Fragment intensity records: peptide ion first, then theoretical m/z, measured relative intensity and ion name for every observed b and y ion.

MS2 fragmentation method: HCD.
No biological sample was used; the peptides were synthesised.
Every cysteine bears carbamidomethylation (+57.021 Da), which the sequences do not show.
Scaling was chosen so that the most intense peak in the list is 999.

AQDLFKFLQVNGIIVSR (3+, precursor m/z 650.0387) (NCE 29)
175.12	300	y1
200.10	687	b2
262.15	136	y2
315.13	478	b3
361.22	276	y3
474.30	936	y4
546.30	155	b9^2+
587.39	171	y5
644.41	711	y6
681.36	140	b12^2+
687.42	240	y12^2+
758.45	996	y7
760.95	329	y13^2+
817.49	145	y14^2+
850.45	215	b7
857.52	440	y8
875.01	999	y15^2+
963.53	259	b8
985.58	266	y9
1091.59	276	b9
1098.66	208	y10

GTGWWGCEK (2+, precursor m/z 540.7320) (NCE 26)
147.11	36	y1
159.08	127	b2
216.10	5	b3
276.16	27	y2
340.15	55	y5^2+
402.18	99	b4
433.19	72	y6^2+
436.19	50	y3
461.70	34	y7^2+
493.21	606	y4
512.22	30	y8^2+
588.26	42	b5
679.29	999	y5
865.37	122	y6
922.39	461	y7
934.35	5	b8

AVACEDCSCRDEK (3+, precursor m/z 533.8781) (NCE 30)
147.11	27	y1
171.11	169	b2
242.15	15	b3
276.16	96	y2
391.18	6	y3
477.69	31	y7^2+
535.21	29	y8^2+
547.28	8	y4
599.73	114	y9^2+
662.74	10	b11^2+
679.74	220	y10^2+
715.26	999	y11^2+
764.79	33	y12^2+
794.35	17	y6
954.38	30	y7
1069.40	28	y8
1198.45	30	y9

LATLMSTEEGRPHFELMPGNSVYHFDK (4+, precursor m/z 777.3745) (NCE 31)
147.11	211	y1
185.13	664	b2
262.14	81	y2
286.18	576	b3
355.17	51	y5^2+
399.26	96	b4
409.21	218	y3
448.22	88	y7^2+
505.24	39	y8^2+
546.27	318	y4
561.93	42	y14^3+
582.28	867	y10^2+
647.80	136	y11^2+
709.33	544	y5
712.35	46	b13^2+
785.89	286	b14^2+
808.40	156	y6
842.40	129	y14^2+
850.41	228	b15^2+
854.41	92	b23^3+
859.73	128	y22^3+
895.43	187	y7
903.41	248	y23^3+
906.95	219	b16^2+
959.45	89	y16^2+
972.47	160	b17^2+
974.79	71	y25^3+
998.47	79	y26^3+
1009.47	105	y8
1049.51	132	b19^2+
1066.50	200	y9
1163.55	999	y10
1245.58	68	y21^2+
1289.09	69	y22^2+
1294.59	119	y11

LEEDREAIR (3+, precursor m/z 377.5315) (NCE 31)
175.12	153	y1
243.13	32	b2
288.20	19	y2
322.70	169	y5^2+
359.24	46	y3
380.21	166	y6^2+
444.73	463	y7^2+
488.28	45	y4
509.25	999	y8^2+
843.38	29	b7

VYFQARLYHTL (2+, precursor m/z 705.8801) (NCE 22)
233.15	156	y2
263.14	103	b2
370.21	211	y3
533.27	79	y4
574.81	285	y9^2+
589.81	953	b9^2+
640.33	999	b10^2+
873.49	86	y7
878.49	97	b7
1041.55	455	b8
1148.62	125	y9
1178.61	104	b9

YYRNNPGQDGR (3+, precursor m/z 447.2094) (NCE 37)
175.12	104	y1
232.14	999	y2
238.12	5	y4^2+
242.12	12	b3^2+
299.14	133	b4^2+
315.15	157	y6^2+
327.13	25	b2
347.17	261	y3
356.16	11	b5^2+
372.18	6	y7^2+
404.69	6	b6^2+
475.23	307	y4
483.24	116	b3
507.25	82	y9^2+
532.25	728	y5
588.78	146	y10^2+
597.28	235	b4
629.30	311	y6
711.32	514	b5
743.34	17	y7
857.39	25	y8
865.40	22	b7

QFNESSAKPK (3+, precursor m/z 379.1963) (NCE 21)
147.11	465	y1
244.17	916	y2
265.67	295	y5^2+
309.18	881	y6^2+
372.26	152	y3
373.71	384	y7^2+
430.73	890	y8^2+
443.30	622	y4
504.26	277	y9^2+
519.22	259	b4
530.33	999	y5
617.36	614	y6
746.40	152	y7

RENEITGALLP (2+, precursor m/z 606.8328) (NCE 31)
116.07	429	y1
229.15	112	y2
372.19	43	b6^2+
400.70	63	b7^2+
436.22	98	b8^2+
800.39	184	b7
871.43	603	b8
984.51	999	b9
1097.59	576	b10

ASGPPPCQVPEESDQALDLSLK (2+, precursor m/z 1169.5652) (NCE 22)
260.20	76	y2
347.23	159	y3
410.20	70	b5
460.31	157	y4
575.34	146	y5
795.35	53	b8
894.41	999	b9
1062.02	193	y19^2+
1089.58	66	y10
1090.53	192	y20^2+
1444.72	948	y13
1543.79	55	y14

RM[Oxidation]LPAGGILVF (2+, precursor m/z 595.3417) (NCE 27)
166.09	219	y1
265.15	306	y2
350.18	37	b7^2+
378.24	23	y3
406.73	327	b8^2+
417.23	20	b3
463.27	341	b9^2+
512.80	79	b10^2+
585.32	19	b5
642.34	19	b6
699.36	293	b7
773.46	17	y8
812.44	961	b8
925.53	999	b9
1024.60	81	b10

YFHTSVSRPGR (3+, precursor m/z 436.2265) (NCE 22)
165.10	7	y3^2+
175.12	8	y1
286.67	8	y5^2+
311.14	77	b2
329.19	25	y3
336.20	10	y6^2+
379.72	70	y7^2+
430.24	533	y8^2+
448.20	84	b3
498.77	999	y9^2+
549.25	8	b4
566.78	4	b10^2+
572.30	198	y10^2+
758.43	14	y7
859.47	4	y8

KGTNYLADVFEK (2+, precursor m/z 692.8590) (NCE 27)
147.11	826	y1
186.12	174	b2
276.16	682	y2
287.17	104	b3
374.70	10	b7^2+
401.21	80	b4
423.22	644	y3
432.22	97	b8^2+
481.75	94	b9^2+
522.29	999	y4
549.78	9	y9^2+
555.28	36	b10^2+
564.28	173	b5
600.30	9	y10^2+
619.81	39	b11^2+
637.32	221	y5
677.36	235	b6
708.36	487	y6
748.40	178	b7
821.44	430	y7
863.43	942	b8
962.49	681	b9
984.50	261	y8
1098.55	145	y9
1109.56	459	b10
1199.59	159	y10
1238.61	499	b11
1256.62	557	y11